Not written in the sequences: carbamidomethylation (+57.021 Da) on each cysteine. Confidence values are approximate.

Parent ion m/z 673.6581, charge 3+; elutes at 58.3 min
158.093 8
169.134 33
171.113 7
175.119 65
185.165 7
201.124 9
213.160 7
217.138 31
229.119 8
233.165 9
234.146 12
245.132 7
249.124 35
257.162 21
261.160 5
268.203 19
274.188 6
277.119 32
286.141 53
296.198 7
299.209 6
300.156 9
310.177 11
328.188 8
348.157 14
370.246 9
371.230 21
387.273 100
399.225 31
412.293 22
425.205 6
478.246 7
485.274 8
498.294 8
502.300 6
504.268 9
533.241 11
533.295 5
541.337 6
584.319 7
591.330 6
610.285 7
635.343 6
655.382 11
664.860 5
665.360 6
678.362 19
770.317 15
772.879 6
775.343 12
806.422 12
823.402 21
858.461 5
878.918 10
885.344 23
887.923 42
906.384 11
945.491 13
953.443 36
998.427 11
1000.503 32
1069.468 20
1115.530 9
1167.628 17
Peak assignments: 175.119 -> y1; 887.923 -> y15++; 953.443 -> y16++; 1000.503 -> y9; 217.138 -> a2; 823.402 -> y14++; 678.362 -> y6; 806.422 -> y7; 878.918 -> y15-H2O++; 1115.530 -> y10; 158.093 -> y1-NH3; 478.246 -> y4; 245.132 -> b2; 591.330 -> y5; 772.879 -> y13++
Top candidate: IMETCLRDGHQSLMATR
Posterior probability: 0.99
Mods: only the fixed ones | Explained intensity: 30% | Bond coverage: 11 of 16 | Protein match: HMGL-like protein (oadA, D5RB19) | Neutral mass: 2017.952 Da | Residues whose order the peaks leave open: C5-R7, G9-H10, M14-T16

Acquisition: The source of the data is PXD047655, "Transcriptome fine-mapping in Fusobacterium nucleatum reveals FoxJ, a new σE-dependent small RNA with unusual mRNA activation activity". Sample species: Fusobacterium nucleatum subsp. nucleatum ATCC 23726. Sample conditions: strain: ATCC 23726; material: cells; genome: NZ_CP028109.1. Protease: trypsin. Data were collected with HCD fragmentation on Orbitrap Fusion.